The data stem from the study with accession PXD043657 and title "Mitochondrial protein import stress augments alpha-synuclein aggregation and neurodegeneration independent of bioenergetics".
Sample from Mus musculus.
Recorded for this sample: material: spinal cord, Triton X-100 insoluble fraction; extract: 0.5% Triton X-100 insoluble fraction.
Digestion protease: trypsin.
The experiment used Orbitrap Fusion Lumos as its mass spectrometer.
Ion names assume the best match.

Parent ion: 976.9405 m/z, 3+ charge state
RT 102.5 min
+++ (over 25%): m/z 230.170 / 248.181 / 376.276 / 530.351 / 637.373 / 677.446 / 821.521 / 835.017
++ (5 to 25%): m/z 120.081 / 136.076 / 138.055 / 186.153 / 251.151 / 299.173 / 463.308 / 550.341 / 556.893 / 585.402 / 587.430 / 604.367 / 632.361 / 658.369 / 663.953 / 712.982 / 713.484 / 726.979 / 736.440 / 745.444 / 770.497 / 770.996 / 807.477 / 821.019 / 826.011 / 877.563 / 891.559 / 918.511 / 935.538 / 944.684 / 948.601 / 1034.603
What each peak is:
376.276 → y1 +K[+229.1629]
463.308 → y2 +S
550.341 → y3 +S
637.373 → y4 +S
736.440 → y5 +V
807.477 → y6 +A
935.538 → y7 +Q
1034.603 → y8 +V
587.430 → b1 +[+229.1629]-K[+229.1629]
944.684 → b2 +K[+229.1629]
556.893 → b4^2+ +PA
585.402 → b5^2+ +G
677.446 → b7^2+ +PS
726.979 → b8^2+ +V
770.497 → b9^2+ +S
835.017 → b10^2+ +E
891.559 → b11^2+ +L
918.511 → y7-NH3
826.011 → b10-H2O^2+
299.173 → int(VQA)
230.170 → intact tag
770.996 → b9^2+ isotope
Shortlist: {"[+229.1629]-K[+229.1629]K[+229.1629]PAGPSVSELIVQAVSSSK[+229.1629]": "99%"}
Elemental formula: C120[13C]16H234N28[15N]4O37; Calculated mass: 2927.7831 Da; Precursor error: +5.7 ppm; Explained intensity: 59%; Bond coverage: 17 of 19; Protein: Histone H1.1 (H1-1, P43275); Location: 35-54; Protein's organism: Mus musculus; Precursor neutral mass: 2927.800 Da; Residues whose order the peaks leave open: P3-A4, P6-S7